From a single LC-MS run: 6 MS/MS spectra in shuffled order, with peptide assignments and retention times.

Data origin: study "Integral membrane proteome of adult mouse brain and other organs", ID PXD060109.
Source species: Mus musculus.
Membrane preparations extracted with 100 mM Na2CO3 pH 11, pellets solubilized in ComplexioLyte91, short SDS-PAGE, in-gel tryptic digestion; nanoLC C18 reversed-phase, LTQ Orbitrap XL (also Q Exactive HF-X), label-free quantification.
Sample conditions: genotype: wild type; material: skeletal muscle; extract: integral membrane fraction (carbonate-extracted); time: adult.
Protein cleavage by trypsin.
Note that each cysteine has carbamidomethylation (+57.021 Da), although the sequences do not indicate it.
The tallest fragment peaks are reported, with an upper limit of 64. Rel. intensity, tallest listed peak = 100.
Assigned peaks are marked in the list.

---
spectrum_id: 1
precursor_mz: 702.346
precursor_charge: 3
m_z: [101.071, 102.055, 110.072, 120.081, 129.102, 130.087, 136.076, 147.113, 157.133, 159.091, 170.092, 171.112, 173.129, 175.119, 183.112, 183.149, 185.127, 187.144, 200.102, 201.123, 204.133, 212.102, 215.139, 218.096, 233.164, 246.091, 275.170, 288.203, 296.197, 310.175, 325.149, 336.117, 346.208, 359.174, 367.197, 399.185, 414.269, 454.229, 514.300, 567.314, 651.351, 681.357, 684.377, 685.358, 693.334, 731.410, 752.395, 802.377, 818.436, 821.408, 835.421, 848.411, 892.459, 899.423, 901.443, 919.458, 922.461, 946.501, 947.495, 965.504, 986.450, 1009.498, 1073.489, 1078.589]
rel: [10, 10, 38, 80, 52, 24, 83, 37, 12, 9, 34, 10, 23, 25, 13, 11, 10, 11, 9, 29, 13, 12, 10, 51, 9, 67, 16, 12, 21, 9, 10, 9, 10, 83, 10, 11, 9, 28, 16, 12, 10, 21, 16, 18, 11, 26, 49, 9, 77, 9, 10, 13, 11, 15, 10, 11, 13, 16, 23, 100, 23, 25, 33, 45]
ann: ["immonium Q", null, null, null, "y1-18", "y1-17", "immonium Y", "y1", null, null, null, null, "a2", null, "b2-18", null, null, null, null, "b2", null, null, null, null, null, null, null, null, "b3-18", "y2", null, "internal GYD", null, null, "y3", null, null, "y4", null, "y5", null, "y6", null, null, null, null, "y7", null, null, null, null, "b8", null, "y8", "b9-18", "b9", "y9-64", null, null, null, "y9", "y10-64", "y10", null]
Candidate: VTIAQGYDALSSM(ox)ANISGYK
Assignment confidence: high
Next best: none in contention
Recorded at 107.8 min

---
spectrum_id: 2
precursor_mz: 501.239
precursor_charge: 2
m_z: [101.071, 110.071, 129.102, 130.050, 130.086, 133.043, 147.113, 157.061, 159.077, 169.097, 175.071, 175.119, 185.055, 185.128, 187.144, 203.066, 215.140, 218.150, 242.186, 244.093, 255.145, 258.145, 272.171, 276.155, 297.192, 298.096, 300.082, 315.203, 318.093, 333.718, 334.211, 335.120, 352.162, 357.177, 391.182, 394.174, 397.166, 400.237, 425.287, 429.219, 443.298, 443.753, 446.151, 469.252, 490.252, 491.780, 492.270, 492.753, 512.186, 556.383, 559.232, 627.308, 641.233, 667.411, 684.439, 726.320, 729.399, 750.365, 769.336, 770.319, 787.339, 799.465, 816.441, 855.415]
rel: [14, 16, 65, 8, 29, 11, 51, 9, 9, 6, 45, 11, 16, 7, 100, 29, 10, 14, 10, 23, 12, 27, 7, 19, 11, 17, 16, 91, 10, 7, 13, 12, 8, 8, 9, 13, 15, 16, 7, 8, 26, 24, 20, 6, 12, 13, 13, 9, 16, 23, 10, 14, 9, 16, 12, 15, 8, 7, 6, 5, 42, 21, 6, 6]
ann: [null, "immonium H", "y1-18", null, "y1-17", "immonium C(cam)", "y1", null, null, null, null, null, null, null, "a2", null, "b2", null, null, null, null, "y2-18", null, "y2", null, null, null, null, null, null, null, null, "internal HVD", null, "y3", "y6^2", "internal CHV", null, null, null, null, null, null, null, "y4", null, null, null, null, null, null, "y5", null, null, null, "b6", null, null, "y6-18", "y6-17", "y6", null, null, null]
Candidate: TICHVDEK
Assignment confidence: high
Next best: none in contention
Recorded at 22.1 min

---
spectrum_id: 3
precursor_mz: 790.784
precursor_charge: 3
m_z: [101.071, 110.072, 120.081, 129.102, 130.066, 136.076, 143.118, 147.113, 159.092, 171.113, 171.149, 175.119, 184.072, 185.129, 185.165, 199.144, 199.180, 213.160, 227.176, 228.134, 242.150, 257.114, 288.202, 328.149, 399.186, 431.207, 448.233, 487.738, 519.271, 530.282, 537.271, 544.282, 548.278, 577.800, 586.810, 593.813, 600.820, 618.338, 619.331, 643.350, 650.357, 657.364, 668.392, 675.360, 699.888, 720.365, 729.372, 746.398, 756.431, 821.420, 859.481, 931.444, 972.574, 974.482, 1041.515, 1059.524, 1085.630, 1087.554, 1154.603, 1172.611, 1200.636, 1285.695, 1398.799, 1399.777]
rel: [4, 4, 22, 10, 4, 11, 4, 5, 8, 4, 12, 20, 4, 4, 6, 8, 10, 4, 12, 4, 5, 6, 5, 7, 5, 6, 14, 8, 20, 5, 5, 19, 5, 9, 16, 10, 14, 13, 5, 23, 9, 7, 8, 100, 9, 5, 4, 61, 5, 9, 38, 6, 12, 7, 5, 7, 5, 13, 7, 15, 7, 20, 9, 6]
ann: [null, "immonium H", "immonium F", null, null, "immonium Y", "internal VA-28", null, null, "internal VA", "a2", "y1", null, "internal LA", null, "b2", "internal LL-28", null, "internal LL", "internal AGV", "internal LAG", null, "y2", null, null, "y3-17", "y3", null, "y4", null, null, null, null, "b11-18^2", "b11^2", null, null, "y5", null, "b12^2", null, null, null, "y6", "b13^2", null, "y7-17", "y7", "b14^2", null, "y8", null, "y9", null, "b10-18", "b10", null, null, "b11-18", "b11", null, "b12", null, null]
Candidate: VVPFSHYAGTLLLLLAGVACLR
Assignment confidence: high
Next best: none in contention
Recorded at 148.4 min

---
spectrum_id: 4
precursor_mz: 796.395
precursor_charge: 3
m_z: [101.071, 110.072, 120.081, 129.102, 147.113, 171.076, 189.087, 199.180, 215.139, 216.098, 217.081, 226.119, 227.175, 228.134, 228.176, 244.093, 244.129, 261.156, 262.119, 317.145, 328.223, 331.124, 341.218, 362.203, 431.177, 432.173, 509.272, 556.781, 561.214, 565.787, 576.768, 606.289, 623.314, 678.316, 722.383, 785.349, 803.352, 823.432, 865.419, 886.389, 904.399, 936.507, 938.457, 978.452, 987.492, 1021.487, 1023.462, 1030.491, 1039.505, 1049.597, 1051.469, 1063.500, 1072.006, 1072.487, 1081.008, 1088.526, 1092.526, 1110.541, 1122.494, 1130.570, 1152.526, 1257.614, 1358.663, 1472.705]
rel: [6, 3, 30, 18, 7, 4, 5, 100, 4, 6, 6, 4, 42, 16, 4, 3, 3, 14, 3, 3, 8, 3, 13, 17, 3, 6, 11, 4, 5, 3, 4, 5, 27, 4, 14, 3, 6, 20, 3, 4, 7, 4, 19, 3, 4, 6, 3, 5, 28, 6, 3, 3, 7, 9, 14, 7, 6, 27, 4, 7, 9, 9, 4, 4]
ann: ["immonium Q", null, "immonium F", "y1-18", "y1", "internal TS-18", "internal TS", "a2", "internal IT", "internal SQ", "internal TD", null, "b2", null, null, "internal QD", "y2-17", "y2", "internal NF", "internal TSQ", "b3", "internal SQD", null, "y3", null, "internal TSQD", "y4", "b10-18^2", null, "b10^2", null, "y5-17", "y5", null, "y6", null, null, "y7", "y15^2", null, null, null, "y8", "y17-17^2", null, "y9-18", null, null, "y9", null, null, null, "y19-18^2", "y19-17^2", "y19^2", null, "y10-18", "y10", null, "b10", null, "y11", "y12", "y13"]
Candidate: LITSQDEKNTFATDTVNFTNK
Assignment confidence: high
Next best: none in contention
Recorded at 88.8 min

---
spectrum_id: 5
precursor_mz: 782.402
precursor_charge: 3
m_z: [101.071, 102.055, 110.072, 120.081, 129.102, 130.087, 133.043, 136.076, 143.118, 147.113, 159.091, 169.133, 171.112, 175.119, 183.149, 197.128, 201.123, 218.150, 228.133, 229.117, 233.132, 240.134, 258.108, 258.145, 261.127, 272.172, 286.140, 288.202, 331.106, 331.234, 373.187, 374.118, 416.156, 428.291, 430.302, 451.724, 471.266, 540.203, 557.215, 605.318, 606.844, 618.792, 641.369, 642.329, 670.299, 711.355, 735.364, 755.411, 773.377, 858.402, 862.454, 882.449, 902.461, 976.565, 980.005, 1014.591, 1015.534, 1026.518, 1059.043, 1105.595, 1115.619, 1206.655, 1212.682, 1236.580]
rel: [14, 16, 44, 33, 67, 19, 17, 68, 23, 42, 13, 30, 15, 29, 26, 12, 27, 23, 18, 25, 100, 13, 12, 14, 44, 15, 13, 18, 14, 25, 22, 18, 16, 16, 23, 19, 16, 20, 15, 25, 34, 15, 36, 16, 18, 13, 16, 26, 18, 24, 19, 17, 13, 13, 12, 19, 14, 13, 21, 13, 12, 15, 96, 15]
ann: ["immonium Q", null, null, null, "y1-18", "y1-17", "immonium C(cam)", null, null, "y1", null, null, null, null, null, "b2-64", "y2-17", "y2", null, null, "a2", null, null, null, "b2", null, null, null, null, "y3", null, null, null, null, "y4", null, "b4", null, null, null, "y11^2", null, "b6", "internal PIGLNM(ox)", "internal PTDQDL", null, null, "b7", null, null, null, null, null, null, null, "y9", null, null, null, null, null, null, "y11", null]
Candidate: M(ox)LPIGLNM(ox)CAPTDQDLIVLAK
Assignment confidence: high
Next best: none in contention
Recorded at 123.9 min

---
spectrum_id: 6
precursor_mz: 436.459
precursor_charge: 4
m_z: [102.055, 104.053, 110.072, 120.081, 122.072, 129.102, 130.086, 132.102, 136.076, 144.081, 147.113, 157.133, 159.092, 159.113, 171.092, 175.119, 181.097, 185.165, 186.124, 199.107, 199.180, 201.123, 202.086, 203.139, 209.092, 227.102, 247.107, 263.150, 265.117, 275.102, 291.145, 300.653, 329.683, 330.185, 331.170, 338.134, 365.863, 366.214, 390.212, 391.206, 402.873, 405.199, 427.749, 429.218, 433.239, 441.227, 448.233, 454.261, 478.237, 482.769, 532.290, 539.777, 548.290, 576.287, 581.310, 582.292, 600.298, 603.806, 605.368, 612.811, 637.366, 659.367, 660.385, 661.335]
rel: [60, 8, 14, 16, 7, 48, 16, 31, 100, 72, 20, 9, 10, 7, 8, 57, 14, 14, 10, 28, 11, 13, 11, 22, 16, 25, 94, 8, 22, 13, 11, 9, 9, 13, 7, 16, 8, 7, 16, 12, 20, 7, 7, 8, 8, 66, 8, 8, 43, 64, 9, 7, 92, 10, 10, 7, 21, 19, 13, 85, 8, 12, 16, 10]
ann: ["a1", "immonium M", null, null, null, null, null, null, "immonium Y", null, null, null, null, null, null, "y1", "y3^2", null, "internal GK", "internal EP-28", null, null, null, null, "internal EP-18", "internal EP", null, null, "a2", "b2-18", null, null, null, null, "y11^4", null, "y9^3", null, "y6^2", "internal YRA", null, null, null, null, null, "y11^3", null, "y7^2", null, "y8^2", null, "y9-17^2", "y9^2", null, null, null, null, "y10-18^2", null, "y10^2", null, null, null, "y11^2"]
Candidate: EYEPEMGKVYRADR
Assignment confidence: high
Next best: none in contention
Recorded at 57.3 min